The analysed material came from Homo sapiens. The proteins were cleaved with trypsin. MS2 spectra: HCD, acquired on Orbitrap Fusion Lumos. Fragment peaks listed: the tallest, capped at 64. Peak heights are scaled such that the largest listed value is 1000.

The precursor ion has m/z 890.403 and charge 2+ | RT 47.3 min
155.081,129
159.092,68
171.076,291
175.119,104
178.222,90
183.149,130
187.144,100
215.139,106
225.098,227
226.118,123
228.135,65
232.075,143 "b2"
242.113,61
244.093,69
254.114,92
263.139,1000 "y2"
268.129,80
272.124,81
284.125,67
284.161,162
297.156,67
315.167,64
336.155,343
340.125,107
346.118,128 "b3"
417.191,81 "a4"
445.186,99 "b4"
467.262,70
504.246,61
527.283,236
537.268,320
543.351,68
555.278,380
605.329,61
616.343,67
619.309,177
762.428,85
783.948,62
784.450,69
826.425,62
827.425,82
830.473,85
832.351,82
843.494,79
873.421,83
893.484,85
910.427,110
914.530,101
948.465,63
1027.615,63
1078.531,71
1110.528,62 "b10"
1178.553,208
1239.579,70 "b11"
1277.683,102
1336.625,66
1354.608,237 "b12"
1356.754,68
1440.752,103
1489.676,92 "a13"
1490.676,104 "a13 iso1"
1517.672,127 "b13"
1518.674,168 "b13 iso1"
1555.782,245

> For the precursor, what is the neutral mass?
It comes to 1778.791 Da, via (m/z − 1.00728) × 2.

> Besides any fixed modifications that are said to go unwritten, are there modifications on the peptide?
Yep: carbamidomethylation on C2.

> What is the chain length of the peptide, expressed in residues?
15 amino acid residues.

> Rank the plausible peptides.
{"AC(cam)NVLQSSHLEDYPF": "almost certain, 99%"}

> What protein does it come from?
Aldo-keto reductase family 1 member B10 (AKR1B10, O60218), residues 298 to 312.

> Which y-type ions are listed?
y2.

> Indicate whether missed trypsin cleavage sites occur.
No, none.

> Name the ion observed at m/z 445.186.
Ion b4 is the peak at m/z 445.186: the first 4 residues (ACNV), charge 1+.